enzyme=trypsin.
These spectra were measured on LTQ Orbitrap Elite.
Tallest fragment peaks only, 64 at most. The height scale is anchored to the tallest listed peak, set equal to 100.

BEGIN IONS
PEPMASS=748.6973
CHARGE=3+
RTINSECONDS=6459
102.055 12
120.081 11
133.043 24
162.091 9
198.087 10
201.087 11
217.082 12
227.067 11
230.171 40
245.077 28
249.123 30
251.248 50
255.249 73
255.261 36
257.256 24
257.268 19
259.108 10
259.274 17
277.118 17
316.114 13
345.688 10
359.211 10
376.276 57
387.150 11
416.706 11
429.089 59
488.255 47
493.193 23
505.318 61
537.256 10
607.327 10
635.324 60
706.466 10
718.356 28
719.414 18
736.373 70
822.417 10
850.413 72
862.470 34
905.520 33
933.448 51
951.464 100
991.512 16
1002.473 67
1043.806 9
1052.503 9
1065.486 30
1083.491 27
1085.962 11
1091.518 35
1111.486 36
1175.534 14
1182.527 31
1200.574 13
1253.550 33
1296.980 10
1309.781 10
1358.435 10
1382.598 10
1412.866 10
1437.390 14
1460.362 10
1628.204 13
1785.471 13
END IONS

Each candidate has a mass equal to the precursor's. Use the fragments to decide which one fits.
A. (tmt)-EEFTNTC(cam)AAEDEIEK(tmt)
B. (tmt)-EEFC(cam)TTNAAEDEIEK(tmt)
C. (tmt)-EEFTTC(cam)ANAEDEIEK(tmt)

Option A.

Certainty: firm, 99%
Peak identities: 951.46 is b6; 850.41 is b5; 736.37 is b4; 505.32 is y2; 635.32 is b3; 376.28 is y1; 933.45 is b6-H2O; 488.26 is b2; 230.17 is tag ion; 1111.49 is b7; 862.47 is y5; 1253.55 is b9; 1182.53 is b8; 249.12 is internal-FT; 245.08 is internal-ED; 718.36 is b4-H2O; 1083.49 is a7; 133.04 is imm(C(cam)); 277.12 is internal-EF; 991.51 is y6; 316.11 is internal-AED; 102.06 is imm(E); 217.08 is internal-ED-CO; 227.07 is internal-ED-H2O; 201.09 is internal-AE; 120.08 is imm(F); 387.15 is internal-AAED; 537.26 is y12^3+; 607.33 is a3; 359.21 is b1; 822.42 is a5; 1382.60 is b10; 259.11 is internal-EF-H2O